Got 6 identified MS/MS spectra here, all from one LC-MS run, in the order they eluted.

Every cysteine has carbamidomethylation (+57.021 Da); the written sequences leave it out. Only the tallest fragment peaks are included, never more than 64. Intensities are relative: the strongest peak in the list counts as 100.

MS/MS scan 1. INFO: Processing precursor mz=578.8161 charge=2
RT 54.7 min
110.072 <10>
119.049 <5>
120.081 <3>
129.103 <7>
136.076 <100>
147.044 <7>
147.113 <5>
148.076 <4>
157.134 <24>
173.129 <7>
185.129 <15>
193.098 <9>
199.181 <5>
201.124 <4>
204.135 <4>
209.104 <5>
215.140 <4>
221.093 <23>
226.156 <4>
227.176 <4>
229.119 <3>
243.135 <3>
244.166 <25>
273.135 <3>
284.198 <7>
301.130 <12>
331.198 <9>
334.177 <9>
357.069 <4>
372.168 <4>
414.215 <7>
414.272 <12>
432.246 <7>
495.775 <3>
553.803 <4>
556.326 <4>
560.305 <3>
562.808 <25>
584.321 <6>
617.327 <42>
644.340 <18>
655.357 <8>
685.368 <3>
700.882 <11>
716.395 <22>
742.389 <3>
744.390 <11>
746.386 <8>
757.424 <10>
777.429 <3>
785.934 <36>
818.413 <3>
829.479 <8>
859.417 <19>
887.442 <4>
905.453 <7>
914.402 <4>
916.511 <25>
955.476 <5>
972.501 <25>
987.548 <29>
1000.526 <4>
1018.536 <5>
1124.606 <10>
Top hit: AILDSQDPLGK (secure)
Mass error: +3.5 ppm; Share of listed intensity explained: 18%
Peaks accounted for:
110.072 <10> ?
119.049 <5> ?
120.081 <3> ?
129.103 <7> y1-H2O
136.076 <100> ?
147.044 <7> ?
147.113 <5> y1
148.076 <4> ?
157.134 <24> a2
173.129 <7> ?
185.129 <15> b2
193.098 <9> ?
199.181 <5> ?
201.124 <4> ?
204.135 <4> y2
209.104 <5> ?
215.140 <4> ?
221.093 <23> ?
226.156 <4> ?
227.176 <4> ?
229.119 <3> ?
243.135 <3> ?
244.166 <25> ?
273.135 <3> ?
284.198 <7> ?
301.130 <12> ?
331.198 <9> ?
334.177 <9> ?
357.069 <4> ?
372.168 <4> ?
414.215 <7> ?
414.272 <12> y4
432.246 <7> ?
495.775 <3> ?
553.803 <4> ?
556.326 <4> ?
560.305 <3> ?
562.808 <25> ?
584.321 <6> ?
617.327 <42> ?
644.340 <18> ?
655.357 <8> ?
685.368 <3> ?
700.882 <11> ?
716.395 <22> ?
742.389 <3> ?
744.390 <11> y7
746.386 <8> ?
757.424 <10> ?
777.429 <3> ?
785.934 <36> ?
818.413 <3> ?
829.479 <8> ?
859.417 <19> y8
887.442 <4> ?
905.453 <7> ?
914.402 <4> ?
916.511 <25> ?
955.476 <5> y9-NH3
972.501 <25> y9
987.548 <29> ?
1000.526 <4> ?
1018.536 <5> ?
1124.606 <10> ?
Looks chimeric with: YGLIYHASLVGQTSPK, charge 3, m/z 578.65; its peaks: b2 221.093, y2 244.166, y3 331.198, b3 334.177, y4 432.246, y5 560.305, y6 617.327, y7 716.395, y8 829.479, b8 905.453, y9 916.511, y10 987.548, b9 1018.536, y11 1124.606

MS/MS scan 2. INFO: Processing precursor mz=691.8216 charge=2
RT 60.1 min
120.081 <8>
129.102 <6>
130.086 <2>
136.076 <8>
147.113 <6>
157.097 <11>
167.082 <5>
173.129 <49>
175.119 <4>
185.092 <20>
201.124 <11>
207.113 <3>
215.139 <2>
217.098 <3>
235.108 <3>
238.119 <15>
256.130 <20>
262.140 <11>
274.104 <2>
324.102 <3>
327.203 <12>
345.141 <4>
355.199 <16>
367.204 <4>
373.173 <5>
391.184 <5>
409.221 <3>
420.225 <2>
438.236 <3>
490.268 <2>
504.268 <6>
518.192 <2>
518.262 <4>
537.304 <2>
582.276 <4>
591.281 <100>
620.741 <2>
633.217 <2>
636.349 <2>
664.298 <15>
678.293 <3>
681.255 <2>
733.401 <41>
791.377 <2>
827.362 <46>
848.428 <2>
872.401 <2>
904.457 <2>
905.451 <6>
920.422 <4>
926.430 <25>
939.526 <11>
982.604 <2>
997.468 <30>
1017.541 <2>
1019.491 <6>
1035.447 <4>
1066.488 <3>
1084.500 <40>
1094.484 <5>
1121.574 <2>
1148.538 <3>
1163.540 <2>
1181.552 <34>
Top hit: FSENGDPGGLFSR (probable)
Mass error: +1.7 ppm; Share of listed intensity explained: 14%
Peaks accounted for:
120.081 <8> imm F
129.102 <6> ?
130.086 <2> ?
136.076 <8> ?
147.113 <6> ?
157.097 <11> ?
167.082 <5> ?
173.129 <49> ?
175.119 <4> y1
185.092 <20> ?
201.124 <11> ?
207.113 <3> a2
215.139 <2> ?
217.098 <3> b2-H2O
235.108 <3> b2
238.119 <15> ?
256.130 <20> ?
262.140 <11> ?
274.104 <2> ?
324.102 <3> ?
327.203 <12> ?
345.141 <4> ?
355.199 <16> ?
367.204 <4> y7++
373.173 <5> ?
391.184 <5> ?
409.221 <3> y3
420.225 <2> ?
438.236 <3> ?
490.268 <2> ?
504.268 <6> ?
518.192 <2> b5-NH3
518.262 <4> ?
537.304 <2> ?
582.276 <4> ?
591.281 <100> ?
620.741 <2> ?
633.217 <2> b6-NH3
636.349 <2> y6
664.298 <15> ?
678.293 <3> ?
681.255 <2> ?
733.401 <41> y7
791.377 <2> ?
827.362 <46> ?
848.428 <2> y8
872.401 <2> ?
904.457 <2> ?
905.451 <6> y9
920.422 <4> ?
926.430 <25> ?
939.526 <11> ?
982.604 <2> ?
997.468 <30> ?
1017.541 <2> ?
1019.491 <6> y10
1035.447 <4> ?
1066.488 <3> ?
1084.500 <40> ?
1094.484 <5> ?
1121.574 <2> ?
1148.538 <3> y11
1163.540 <2> ?
1181.552 <34> ?
Looks chimeric with: SLPSAVYCIEDK, charge 2, m/z 691.34; its peaks: y1 147.113, b2 201.124, y2 262.140, y3 391.184, y4 504.268, y5 664.298, y6 827.362, y7 926.430, y8 997.468, y9 1084.500, y10 1181.552

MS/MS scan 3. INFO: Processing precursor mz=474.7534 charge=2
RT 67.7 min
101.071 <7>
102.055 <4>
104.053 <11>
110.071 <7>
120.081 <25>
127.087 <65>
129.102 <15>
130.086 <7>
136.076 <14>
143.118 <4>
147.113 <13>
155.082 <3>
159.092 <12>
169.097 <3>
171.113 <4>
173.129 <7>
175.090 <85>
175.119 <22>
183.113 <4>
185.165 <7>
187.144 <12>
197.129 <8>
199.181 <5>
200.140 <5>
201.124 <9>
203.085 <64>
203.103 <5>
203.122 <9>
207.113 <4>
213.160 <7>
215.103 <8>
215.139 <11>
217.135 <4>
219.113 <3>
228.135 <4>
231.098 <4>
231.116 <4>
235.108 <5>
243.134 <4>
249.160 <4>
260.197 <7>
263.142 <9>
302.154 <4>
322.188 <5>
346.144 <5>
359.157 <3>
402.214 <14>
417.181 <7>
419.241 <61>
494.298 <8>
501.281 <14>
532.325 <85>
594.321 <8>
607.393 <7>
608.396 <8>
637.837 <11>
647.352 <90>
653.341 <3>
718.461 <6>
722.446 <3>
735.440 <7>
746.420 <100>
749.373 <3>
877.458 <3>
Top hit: AMVDIPFR (secure)
Mass error: +2.5 ppm; Share of listed intensity explained: 62%
Peaks accounted for:
101.071 <7> ?
102.055 <4> ?
104.053 <11> imm M
110.071 <7> ?
120.081 <25> imm F
127.087 <65> ?
129.102 <15> ?
130.086 <7> ?
136.076 <14> ?
143.118 <4> ?
147.113 <13> ?
155.082 <3> ?
159.092 <12> ?
169.097 <3> ?
171.113 <4> ?
173.129 <7> ?
175.090 <85> a2
175.119 <22> y1
183.113 <4> ?
185.165 <7> ?
187.144 <12> ?
197.129 <8> ?
199.181 <5> ?
200.140 <5> ?
201.124 <9> ?
203.085 <64> b2
203.103 <5> ?
203.122 <9> int. MV-CO
207.113 <4> ?
213.160 <7> ?
215.103 <8> int. VD
215.139 <11> ?
217.135 <4> ?
219.113 <3> ?
228.135 <4> ?
231.098 <4> ?
231.116 <4> int. MV
235.108 <5> ?
243.134 <4> ?
249.160 <4> ?
260.197 <7> ?
263.142 <9> ?
302.154 <4> b3
322.188 <5> y2
346.144 <5> int. MVD
359.157 <3> ?
402.214 <14> y3-NH3
417.181 <7> b4
419.241 <61> y3
494.298 <8> ?
501.281 <14> ?
532.325 <85> y4
594.321 <8> ?
607.393 <7> ?
608.396 <8> ?
637.837 <11> ?
647.352 <90> y5
653.341 <3> ?
718.461 <6> ?
722.446 <3> ?
735.440 <7> ?
746.420 <100> y6
749.373 <3> ?
877.458 <3> y7

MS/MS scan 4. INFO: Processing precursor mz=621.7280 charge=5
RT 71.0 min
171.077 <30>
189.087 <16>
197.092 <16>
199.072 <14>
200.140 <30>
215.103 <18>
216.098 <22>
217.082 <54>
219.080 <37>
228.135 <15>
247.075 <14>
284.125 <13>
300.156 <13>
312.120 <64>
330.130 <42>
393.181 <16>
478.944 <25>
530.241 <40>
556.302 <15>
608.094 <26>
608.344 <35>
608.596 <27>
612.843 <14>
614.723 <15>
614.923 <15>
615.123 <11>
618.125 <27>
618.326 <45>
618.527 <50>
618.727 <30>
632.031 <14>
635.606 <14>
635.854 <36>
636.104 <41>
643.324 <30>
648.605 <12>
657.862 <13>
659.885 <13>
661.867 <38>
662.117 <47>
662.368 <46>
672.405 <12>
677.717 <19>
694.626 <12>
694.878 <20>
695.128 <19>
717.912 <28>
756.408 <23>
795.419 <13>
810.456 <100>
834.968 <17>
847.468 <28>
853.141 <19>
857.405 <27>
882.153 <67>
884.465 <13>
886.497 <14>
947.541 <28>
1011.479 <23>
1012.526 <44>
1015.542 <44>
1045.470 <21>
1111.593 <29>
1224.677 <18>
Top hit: [Acetyl]-ATDMSQGELVHPKPHPLIVGAQLIHMDK (secure)
Mass error: +2.9 ppm; Share of listed intensity explained: 60%
Peaks accounted for:
171.077 <30> ?
189.087 <16> int. TD-CO
197.092 <16> y3++
199.072 <14> int. TD-H2O
200.140 <30> ?
215.103 <18> b2
216.098 <22> int. SQ
217.082 <54> int. TD
219.080 <37> int. MS
228.135 <15> int. VGA
247.075 <14> int. DM
284.125 <13> ?
300.156 <13> int. GEL
312.120 <64> b3-H2O
330.130 <42> b3
393.181 <16> y3
478.944 <25> y13+++
530.241 <40> y4
556.302 <15> y10++
608.094 <26> ?
608.344 <35> ?
608.596 <27> ?
612.843 <14> y11++
614.723 <15> ?
614.923 <15> ?
615.123 <11> ?
618.125 <27> prec-H2O^5
618.326 <45> prec-NH3^5
618.527 <50> prec-NH3^5 13C
618.727 <30> prec-NH3^5 13C2
632.031 <14> y17+++
635.606 <14> ?
635.854 <36> ?
636.104 <41> ?
643.324 <30> y5
648.605 <12> ?
657.862 <13> ?
659.885 <13> ?
661.867 <38> ?
662.117 <47> ?
662.368 <46> ?
672.405 <12> ?
677.717 <19> y18+++
694.626 <12> ?
694.878 <20> ?
695.128 <19> ?
717.912 <28> y13++
756.408 <23> y6
795.419 <13> ?
810.456 <100> y22+++
834.968 <17> y15++
847.468 <28> ?
853.141 <19> y23+++
857.405 <27> ?
882.153 <67> y24+++
884.465 <13> y7
886.497 <14> ?
947.541 <28> y17++
1011.479 <23> ?
1012.526 <44> y9
1015.542 <44> ?
1045.470 <21> ?
1111.593 <29> y10
1224.677 <18> y11

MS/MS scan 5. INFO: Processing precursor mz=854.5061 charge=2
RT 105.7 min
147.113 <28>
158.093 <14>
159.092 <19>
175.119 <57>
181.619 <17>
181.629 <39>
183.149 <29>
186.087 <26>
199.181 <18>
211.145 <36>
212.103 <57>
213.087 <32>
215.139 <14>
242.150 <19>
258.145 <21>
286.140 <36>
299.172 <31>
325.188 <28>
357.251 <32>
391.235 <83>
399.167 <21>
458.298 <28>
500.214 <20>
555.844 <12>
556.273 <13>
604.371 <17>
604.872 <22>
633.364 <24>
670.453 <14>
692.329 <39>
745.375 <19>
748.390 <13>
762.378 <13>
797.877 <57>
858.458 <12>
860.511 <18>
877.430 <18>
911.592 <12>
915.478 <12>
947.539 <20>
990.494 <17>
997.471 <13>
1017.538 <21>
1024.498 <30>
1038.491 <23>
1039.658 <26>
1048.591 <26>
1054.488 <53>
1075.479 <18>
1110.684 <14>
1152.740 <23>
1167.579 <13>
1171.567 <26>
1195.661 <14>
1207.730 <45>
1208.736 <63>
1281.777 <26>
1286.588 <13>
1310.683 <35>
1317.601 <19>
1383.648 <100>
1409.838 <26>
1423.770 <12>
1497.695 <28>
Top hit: NALQELQQIIVTPIK (secure)
Mass error: +2.7 ppm; Share of listed intensity explained: 17%
Peaks accounted for:
147.113 <28> y1
158.093 <14> a2
159.092 <19> ?
175.119 <57> ?
181.619 <17> ?
181.629 <39> ?
183.149 <29> ?
186.087 <26> b2
199.181 <18> ?
211.145 <36> ?
212.103 <57> ?
213.087 <32> ?
215.139 <14> ?
242.150 <19> ?
258.145 <21> ?
286.140 <36> ?
299.172 <31> b3
325.188 <28> ?
357.251 <32> y3
391.235 <83> ?
399.167 <21> ?
458.298 <28> y4
500.214 <20> ?
555.844 <12> ?
556.273 <13> b5
604.371 <17> ?
604.872 <22> ?
633.364 <24> ?
670.453 <14> y6
692.329 <39> ?
745.375 <19> ?
748.390 <13> ?
762.378 <13> ?
797.877 <57> ?
858.458 <12> ?
860.511 <18> ?
877.430 <18> ?
911.592 <12> y8
915.478 <12> ?
947.539 <20> ?
990.494 <17> ?
997.471 <13> ?
1017.538 <21> ?
1024.498 <30> ?
1038.491 <23> ?
1039.658 <26> y9
1048.591 <26> ?
1054.488 <53> ?
1075.479 <18> ?
1110.684 <14> ?
1152.740 <23> y10
1167.579 <13> ?
1171.567 <26> ?
1195.661 <14> ?
1207.730 <45> ?
1208.736 <63> ?
1281.777 <26> y11
1286.588 <13> ?
1310.683 <35> ?
1317.601 <19> ?
1383.648 <100> ?
1409.838 <26> y12
1423.770 <12> ?
1497.695 <28> ?
Looks chimeric with: IPNPDFFEDLEPFK, charge 2, m/z 854.42; its peaks: b2 211.145, b3 325.188, y3 391.235, y5 633.364, y6 748.390, y7 877.430, y8 1024.498, b9 1075.479, y9 1171.567, y10 1286.588, b11 1317.601, y11 1383.648, y12 1497.695

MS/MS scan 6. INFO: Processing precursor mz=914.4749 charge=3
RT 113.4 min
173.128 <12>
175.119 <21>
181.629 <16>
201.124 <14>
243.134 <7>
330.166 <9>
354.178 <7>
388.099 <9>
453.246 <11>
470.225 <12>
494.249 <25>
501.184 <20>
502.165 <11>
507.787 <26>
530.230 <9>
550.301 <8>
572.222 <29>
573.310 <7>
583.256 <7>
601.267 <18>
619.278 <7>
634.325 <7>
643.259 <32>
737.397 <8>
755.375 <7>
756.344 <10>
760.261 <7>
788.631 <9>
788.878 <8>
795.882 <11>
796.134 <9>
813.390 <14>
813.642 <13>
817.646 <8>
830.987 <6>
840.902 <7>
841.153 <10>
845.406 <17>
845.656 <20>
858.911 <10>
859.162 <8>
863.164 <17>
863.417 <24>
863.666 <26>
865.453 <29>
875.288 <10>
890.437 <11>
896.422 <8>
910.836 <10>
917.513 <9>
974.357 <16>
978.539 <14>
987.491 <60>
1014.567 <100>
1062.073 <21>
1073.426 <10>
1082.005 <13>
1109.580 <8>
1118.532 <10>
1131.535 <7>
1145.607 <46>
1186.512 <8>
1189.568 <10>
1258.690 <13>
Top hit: SLEASMPGAQVLGNQIMPGLLNMEIK (probable)
Mass error: +2.4 ppm; Share of listed intensity explained: 32%
Peaks accounted for:
173.128 <12> a2
175.119 <21> ?
181.629 <16> ?
201.124 <14> b2
243.134 <7> ?
330.166 <9> b3
354.178 <7> int. PGAQ
388.099 <9> ?
453.246 <11> int. PGAQV
470.225 <12> b5-H2O
494.249 <25> ?
501.184 <20> ?
502.165 <11> ?
507.787 <26> y9++
530.230 <9> ?
550.301 <8> ?
572.222 <29> ?
573.310 <7> y10++
583.256 <7> ?
601.267 <18> b6-H2O
619.278 <7> b6
634.325 <7> y5
643.259 <32> ?
737.397 <8> ?
755.375 <7> ?
756.344 <10> ?
760.261 <7> ?
788.631 <9> ?
788.878 <8> ?
795.882 <11> ?
796.134 <9> ?
813.390 <14> ?
813.642 <13> ?
817.646 <8> ?
830.987 <6> ?
840.902 <7> ?
841.153 <10> ?
845.406 <17> ?
845.656 <20> ?
858.911 <10> ?
859.162 <8> ?
863.164 <17> ?
863.417 <24> ?
863.666 <26> ?
865.453 <29> ?
875.288 <10> ?
890.437 <11> ?
896.422 <8> ?
910.836 <10> ?
917.513 <9> y8
974.357 <16> ?
978.539 <14> ?
987.491 <60> ?
1014.567 <100> y9
1062.073 <21> y20++
1073.426 <10> ?
1082.005 <13> ?
1109.580 <8> ?
1118.532 <10> ?
1131.535 <7> ?
1145.607 <46> y10
1186.512 <8> ?
1189.568 <10> ?
1258.690 <13> y11

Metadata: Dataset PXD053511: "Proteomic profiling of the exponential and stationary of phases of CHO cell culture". Organism of origin: Cricetulus griseus. Recorded for this sample: strain: CHO-K1GS (non-antibody producing); material: cell pellet; medium: CD FortiCHO with 4 mM L-glutamine; treatment: cycloheximide before harvest; dose: 100 µg/ml for 5 min; time: 96 h (exponential phase). Protease: trypsin. Spectra from Orbitrap Eclipse, fragmentation method HCD.